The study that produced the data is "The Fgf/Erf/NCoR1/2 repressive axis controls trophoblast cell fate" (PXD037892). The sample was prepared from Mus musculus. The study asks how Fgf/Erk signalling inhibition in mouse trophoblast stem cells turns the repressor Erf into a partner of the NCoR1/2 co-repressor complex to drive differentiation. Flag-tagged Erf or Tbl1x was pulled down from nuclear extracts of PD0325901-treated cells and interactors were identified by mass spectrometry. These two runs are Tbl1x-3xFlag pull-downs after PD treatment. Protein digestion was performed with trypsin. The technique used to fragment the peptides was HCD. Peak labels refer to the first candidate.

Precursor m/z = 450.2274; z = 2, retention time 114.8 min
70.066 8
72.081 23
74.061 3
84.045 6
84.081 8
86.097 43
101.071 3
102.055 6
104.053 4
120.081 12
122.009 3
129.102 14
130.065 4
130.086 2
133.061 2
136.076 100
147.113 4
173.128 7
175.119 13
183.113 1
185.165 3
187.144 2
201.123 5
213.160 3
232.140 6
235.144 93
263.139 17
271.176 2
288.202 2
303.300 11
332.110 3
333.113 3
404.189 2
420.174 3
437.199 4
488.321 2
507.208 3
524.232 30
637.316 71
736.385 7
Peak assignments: 175.119 y1 +R, 288.202 y2 +L, 437.199 y3 +C(mmts), 524.232 y4 +S, 637.316 y5 +L, 736.385 y6 +V, 263.139 b2 +YV, 271.176 y2-17, 420.174 y3-17, 507.208 y4-17, 235.144 a2, 173.128 int(LS-28), 183.113 int(LS-18), 185.165 int(VL-28), 201.123 int(LS), 213.160 int(VL), 72.081 V immonium, 86.097 L/I immonium, 136.076 Y immonium
Putative peptide: YVLSC(mmts)LR, confident, 99%
Modifications: methylthio (MMTS) blocking on C5; Calculated mass: 898.4405 Da; Cleavages seen: 6 of 6; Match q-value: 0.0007; Source protein: Bromodomain-containing protein 2 (Brd2, Q7JJ13); Location: 700-706; Neutral mass: 898.440 Da; Order taken from the database: none